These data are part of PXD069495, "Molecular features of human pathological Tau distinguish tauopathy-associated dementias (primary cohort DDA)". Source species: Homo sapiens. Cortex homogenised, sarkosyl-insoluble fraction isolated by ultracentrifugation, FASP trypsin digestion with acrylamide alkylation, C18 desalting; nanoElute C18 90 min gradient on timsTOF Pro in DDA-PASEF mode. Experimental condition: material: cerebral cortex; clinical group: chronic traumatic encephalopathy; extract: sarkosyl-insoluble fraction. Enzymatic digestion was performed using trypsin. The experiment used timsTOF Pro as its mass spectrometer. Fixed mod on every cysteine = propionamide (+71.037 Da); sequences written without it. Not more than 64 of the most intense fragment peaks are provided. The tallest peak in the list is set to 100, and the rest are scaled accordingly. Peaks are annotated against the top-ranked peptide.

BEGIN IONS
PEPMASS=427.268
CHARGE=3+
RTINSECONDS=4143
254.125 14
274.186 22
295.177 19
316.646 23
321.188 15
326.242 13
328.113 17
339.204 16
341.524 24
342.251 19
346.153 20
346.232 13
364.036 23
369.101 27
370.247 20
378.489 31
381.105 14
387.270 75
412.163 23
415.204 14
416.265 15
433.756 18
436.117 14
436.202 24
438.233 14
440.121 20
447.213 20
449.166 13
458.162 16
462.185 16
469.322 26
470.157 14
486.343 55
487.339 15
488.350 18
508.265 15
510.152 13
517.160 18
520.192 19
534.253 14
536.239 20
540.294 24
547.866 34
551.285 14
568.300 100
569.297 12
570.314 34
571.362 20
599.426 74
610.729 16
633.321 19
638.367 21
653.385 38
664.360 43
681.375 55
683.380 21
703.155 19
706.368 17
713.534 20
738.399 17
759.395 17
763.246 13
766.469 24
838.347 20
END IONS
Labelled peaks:
m/z 274.186: y2
m/z 326.242: internal LLV
m/z 339.204: internal PQL
m/z 370.247: y3-NH3
m/z 387.270: y3
m/z 469.322: y8++
m/z 486.343: y4
m/z 568.300: b4
m/z 599.426: y5
m/z 664.360: b5-NH3
m/z 681.375: b5
Candidate: WRPQLLVLVR
Confidence in the match: probable
Also possible: none
Modifications: none; Chemical formula: C61H102N18O12; Calculated monoisotopic mass: 1278.7925 Da; Share of listed intensity explained: 33%; Source protein: Solute carrier family 12 member 5 (SLC12A5, Q9H2X9); Cleavage: one end was not made by the enzyme